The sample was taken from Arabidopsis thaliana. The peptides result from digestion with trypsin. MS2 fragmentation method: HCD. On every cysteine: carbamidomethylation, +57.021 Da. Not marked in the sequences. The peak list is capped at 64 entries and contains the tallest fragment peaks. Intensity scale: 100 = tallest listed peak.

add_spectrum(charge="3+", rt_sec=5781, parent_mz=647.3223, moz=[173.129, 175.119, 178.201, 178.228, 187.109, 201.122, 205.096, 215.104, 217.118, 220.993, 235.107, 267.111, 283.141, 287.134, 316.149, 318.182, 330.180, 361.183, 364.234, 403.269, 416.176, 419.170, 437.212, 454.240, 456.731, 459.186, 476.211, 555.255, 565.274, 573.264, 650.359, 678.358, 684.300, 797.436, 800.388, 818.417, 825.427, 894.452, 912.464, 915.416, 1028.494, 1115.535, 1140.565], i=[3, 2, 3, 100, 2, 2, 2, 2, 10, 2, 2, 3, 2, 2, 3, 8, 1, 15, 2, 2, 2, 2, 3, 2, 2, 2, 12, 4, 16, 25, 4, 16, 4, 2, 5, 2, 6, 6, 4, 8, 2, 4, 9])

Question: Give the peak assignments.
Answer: 173.129 int SI-CO; 175.119 y1; 187.109 int DV-CO; 201.122 int SI; 215.104 int DV; 235.107 int FS; 267.111 b2; 283.141 b5++; 287.134 y5++; 316.149 int SID; 361.183 y3; 437.212 b4; 456.731 b8++; 459.186 y4-NH3; 476.211 y4; 555.255 y5-H2O; 565.274 b5; 573.264 y5; 650.359 a6; 678.358 b6; 684.300 y6-NH3; 797.436 a7; 800.388 y7; 825.427 b7; 894.452 b8-H2O; 912.464 b8; 915.416 y8; 1028.494 y9; 1115.535 y10; 1140.565 b10

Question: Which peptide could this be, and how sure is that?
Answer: HEGLQIFSIDVQPN(+0.98)GER
Assignment confidence: 99%

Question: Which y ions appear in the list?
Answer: y1, y3, y4, y5, y7, y8, y9 and y10.

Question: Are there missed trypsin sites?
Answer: No missed sites.

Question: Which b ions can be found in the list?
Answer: b2, b4, b5, b6, b7, b8 and b10.

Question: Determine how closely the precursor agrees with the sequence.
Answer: The deviation from the calculated m/z of 647.3218 is +0.8 ppm.